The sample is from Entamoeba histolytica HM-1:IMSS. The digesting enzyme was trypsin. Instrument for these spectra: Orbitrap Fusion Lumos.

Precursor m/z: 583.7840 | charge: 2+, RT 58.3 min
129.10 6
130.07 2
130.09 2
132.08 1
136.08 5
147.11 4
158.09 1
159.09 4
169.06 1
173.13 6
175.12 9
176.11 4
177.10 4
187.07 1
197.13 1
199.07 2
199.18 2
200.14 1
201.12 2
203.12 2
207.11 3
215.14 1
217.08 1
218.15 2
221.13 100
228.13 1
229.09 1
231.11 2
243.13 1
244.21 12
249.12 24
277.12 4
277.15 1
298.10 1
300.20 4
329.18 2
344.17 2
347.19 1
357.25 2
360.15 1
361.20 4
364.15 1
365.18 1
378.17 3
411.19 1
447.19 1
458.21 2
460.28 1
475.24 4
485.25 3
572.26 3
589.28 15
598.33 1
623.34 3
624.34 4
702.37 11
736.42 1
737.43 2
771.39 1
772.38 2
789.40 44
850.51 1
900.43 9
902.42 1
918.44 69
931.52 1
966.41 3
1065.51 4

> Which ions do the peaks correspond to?
y1-NH3 = 158.09 | imm(W) = 159.09 | SL-CO internal = 173.13 | y1 = 175.12 | ES-H2O internal = 199.07 | LN-CO internal = 200.14 | SL internal = 201.12 | ES internal = 217.08 | a2 = 221.13 | LN internal = 228.13 | NN internal = 229.09 | b2-H2O = 231.11 | b2 = 249.12 | FE internal = 277.12 | y2-NH3 = 344.17 | b3-H2O = 360.15 | y2 = 361.20 | FES internal = 364.15 | b3 = 378.17 | b4-H2O = 447.19 | y3-NH3 = 458.21 | y3 = 475.24 | y4-NH3 = 572.26 | y4 = 589.28 | y5 = 702.37 | y6-H2O = 771.39 | y6-NH3 = 772.38 | y6 = 789.40 | y7-H2O = 900.43 | y7 = 918.44 | y8 = 1065.51

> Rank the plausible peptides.
TFESLNNWR, 0.99
Likely interfering peptide: EGELIYIEAK, 2+, precursor 582.81. Ions: y1 = 147.11 | b2 = 187.07 | y2 = 218.15 | y3 = 347.19 | y4 = 460.28 | y5 = 623.34 | y6 = 736.42